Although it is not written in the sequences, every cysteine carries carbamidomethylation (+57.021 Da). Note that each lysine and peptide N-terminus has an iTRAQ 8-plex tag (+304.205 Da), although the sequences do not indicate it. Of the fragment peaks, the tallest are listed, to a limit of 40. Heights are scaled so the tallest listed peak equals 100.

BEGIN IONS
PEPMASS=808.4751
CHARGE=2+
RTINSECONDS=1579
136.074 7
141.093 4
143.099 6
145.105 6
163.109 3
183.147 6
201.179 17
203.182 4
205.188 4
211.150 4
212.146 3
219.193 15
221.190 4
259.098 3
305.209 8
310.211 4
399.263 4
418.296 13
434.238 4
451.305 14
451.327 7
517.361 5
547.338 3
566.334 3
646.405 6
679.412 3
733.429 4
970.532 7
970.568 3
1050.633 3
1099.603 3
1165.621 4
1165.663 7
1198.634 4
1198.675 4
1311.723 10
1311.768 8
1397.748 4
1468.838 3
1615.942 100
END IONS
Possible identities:
1) LVEGSFLDK (very likely)
Molecular formula: C60[13C]14H122N16[15N]2O21; Monoisotopic mass: 1614.9442 Da; Precursor mass error: -5.3 ppm; Explained intensity: 15%; Cleavages seen: 5 of 8; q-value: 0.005; Protein match: Ubiquitin carboxyl-terminal hydrolase (Ahy_Scaffold1g107082, A0A444WUD8); Position in protein: 120-128; Measured neutral mass: 1614.936 Da; Order not shown by the fragments: G4-L7
Labelled peaks:
mz,ion
418.296,b1
451.327,y1
517.361,b2
646.405,b3
970.568,y6
1050.633,b7
1099.603,y7
1165.621,b8
1198.675,y8

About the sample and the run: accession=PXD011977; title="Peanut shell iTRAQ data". Biological source: Arachis hypogaea. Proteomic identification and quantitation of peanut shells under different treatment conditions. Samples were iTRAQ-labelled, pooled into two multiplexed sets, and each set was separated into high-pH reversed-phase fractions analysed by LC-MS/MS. The sample: run type: fraction series; material: shell; extract: high-pH reversed-phase peptide fraction; itraq channels: mixed treatment conditions. The proteins had been digested by trypsin. The peptides were measured on TripleTOF 5600.